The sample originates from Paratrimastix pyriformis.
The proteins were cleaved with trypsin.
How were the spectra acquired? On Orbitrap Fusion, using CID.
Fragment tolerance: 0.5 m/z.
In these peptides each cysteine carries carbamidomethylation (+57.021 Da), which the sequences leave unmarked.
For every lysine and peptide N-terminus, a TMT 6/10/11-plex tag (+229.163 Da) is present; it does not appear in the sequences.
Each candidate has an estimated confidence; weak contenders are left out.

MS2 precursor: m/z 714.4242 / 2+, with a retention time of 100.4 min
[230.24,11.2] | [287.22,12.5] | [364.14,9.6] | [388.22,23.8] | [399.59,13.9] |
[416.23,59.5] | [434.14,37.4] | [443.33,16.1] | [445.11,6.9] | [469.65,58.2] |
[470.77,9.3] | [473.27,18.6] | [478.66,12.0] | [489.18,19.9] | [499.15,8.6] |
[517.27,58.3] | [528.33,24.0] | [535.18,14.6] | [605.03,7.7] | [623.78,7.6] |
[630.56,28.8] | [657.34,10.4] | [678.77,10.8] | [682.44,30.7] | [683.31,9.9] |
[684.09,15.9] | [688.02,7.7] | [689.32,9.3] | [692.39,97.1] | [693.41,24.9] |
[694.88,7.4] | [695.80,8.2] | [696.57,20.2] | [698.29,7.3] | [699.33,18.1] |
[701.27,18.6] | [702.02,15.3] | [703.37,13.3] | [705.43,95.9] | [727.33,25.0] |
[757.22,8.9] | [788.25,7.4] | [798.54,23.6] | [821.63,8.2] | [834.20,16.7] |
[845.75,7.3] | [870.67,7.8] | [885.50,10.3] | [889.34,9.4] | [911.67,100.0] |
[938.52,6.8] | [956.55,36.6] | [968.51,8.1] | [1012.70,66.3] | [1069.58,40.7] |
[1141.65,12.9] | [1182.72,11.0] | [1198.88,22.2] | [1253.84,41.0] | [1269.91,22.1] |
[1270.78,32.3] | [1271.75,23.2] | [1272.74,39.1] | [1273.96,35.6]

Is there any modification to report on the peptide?
No modifications to list.

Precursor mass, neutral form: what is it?
Neutral mass = 2 × (m/z − 1.00728) = 1426.834 Da.

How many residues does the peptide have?
Residue count: 12.

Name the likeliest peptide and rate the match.
GETPIASALLAR
Confidence: high

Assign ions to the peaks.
{"287.22": "b1", "388.22": "a2", "416.23": "b2", "489.18": "a3", "499.15": "b3-H2O", "517.27": "b3", "630.56": "y6", "699.33": "a5", "701.27": "y7", "705.43": "parent-H2O²⁺", "727.33": "b5", "798.54": "b6", "885.50": "b7", "911.67": "y9", "938.52": "b8-H2O", "956.55": "b8", "1012.70": "y10", "1069.58": "b9", "1141.65": "y11", "1182.72": "b10", "1253.84": "b11"}

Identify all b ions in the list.
b1, b2, b3, b5, b6, b7, b8, b9, b10 and b11.

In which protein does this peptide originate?
Vacuolar protein sorting-associated protein vps13 (PAPYR_9287, A0ABQ8UCD0), residues 1462 to 1473.

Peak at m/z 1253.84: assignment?
What appears at m/z 1253.84 is b11, namely the first 11 residues (GETPIASALLA), charge 1+.

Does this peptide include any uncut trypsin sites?
There are none.